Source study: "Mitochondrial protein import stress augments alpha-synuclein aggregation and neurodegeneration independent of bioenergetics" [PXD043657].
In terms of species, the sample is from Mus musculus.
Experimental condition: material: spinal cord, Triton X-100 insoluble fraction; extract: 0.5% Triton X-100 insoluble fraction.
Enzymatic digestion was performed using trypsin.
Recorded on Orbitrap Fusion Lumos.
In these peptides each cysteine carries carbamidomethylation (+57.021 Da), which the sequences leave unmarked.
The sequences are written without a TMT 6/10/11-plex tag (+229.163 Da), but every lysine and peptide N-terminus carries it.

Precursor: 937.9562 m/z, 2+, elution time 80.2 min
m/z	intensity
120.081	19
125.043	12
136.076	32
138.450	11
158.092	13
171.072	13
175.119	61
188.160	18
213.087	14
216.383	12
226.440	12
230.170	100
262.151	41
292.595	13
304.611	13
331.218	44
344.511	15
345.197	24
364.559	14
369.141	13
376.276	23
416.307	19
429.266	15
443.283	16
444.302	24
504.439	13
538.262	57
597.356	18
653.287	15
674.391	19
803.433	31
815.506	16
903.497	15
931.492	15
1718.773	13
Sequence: TLTEEQYQDFESR (almost certain, 99%)
Chemical formula: C78[13C]4H124N19[15N]O30 | Calculated monoisotopic mass: 1873.8897 Da | Share of listed intensity explained: 63% | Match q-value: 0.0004 | Protein match: Probable phospholipid-transporting ATPase IIB (Atp9b, P98195) | Position in protein: 693-705 | Species: Mus musculus
Matched peaks:
imm(F)	120.081
imm(Y)	136.076
y1-NH3	158.092
y1	175.119
cleaved tag	230.170
y2	262.151
b1	331.218
a2	416.307
b2	444.302
y4	538.262
y5	653.287
b4	674.391
b5	803.433
a6	903.497
b6	931.492